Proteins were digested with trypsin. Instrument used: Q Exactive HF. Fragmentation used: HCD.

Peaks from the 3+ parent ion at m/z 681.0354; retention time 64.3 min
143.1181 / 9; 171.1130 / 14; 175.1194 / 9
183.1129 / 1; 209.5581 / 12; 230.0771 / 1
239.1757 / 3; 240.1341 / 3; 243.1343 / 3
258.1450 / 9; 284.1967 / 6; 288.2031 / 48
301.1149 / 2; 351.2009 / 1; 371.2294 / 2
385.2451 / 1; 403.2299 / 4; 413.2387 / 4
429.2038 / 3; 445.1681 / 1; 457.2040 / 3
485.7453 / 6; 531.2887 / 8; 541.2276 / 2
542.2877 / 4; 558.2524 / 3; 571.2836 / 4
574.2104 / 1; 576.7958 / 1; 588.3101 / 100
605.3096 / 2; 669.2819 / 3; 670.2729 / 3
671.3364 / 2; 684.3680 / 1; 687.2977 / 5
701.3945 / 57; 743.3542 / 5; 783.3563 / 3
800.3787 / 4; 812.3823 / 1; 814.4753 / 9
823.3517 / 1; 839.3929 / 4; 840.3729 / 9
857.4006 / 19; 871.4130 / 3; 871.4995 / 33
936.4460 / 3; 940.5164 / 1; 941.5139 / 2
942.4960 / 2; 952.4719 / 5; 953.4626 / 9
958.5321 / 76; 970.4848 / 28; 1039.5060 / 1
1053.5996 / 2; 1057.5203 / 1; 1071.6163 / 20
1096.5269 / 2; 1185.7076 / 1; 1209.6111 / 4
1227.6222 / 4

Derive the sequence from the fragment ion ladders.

Precursor at m/z 681.0354 and 3+, hence neutral mass 2040.084 Da.

The y series is read from the C-terminus and starts from water plus a proton (19.018):
y1 175.1194: +156.1016 = R
y2 288.2031: +113.0837 = L/I
y3 403.2299: +115.0268 = D
y4 531.2887: +128.0588 = Q
y5 588.3101: +57.0214 = G
y6 701.3945: +113.0844 = L/I
y7 814.4753: +113.0808 = L/I
y8 871.4995: +57.0242 = G
y9 958.5321: +87.0326 = S
y10 1071.6163: +113.0842 = L/I
What remains between the final y ion and the whole peptide (MH+)? 969.48 = residues not identified by this step

For the b series, read from the N-terminus and start from a proton (1.007):
b2 171.1130: +170.1057 = possibly A + V, or G + L/I
b3 284.1967: +113.0837 = L/I
b4 413.2387: +129.0420 = E
b? 743.3542: +330.1155 = residues not identified by this step
b? 857.4006: +114.0464 = N
b? 970.4848: +113.0842 = L/I
b? 1227.6222: +257.1374 = possibly E + K, or R + T

So far the sequence reads [170.1057 Da]LE[330.1155 Da]NLLSGLLGQDLR, with masses in place of the unread parts. Read L as L or I.

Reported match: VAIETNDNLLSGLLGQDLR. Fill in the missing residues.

Gap 170.1057 -> VA (170.106)
Gap 330.1155 -> TND (330.118)
The peptide's calculated mass is 2040.085 Da.

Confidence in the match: secure, 99%
Annotated peaks: a2 (143.1181), b2 (171.1130), y1 (175.1194), internal ND (230.0771), internal LSG-H2O (240.1341), internal IE (243.1343), internal LSG (258.1450), b3 (284.1967), y2 (288.2031), internal GQD (301.1149), y6^2 (351.2009), internal LLSG (371.2294), a4 (385.2451), y3 (403.2299), b4 (413.2387), internal TNDN (445.1681), internal NDNL (457.2040), y4 (531.2887), y5-NH3 (571.2836), y5 (588.3101), y6-NH3 (684.3680), y6 (701.3945), b7 (743.3542), y7 (814.4753), b8-H2O (839.3929), b8-NH3 (840.3729), b8 (857.4006), y8 (871.4995), y9-H2O (940.5164), y9-NH3 (941.5139), a9 (942.4960), b9-H2O (952.4719), b9-NH3 (953.4626), y9 (958.5321), b9 (970.4848), y10-H2O (1053.5996), y10 (1071.6163), b12-H2O (1209.6111), b12 (1227.6222)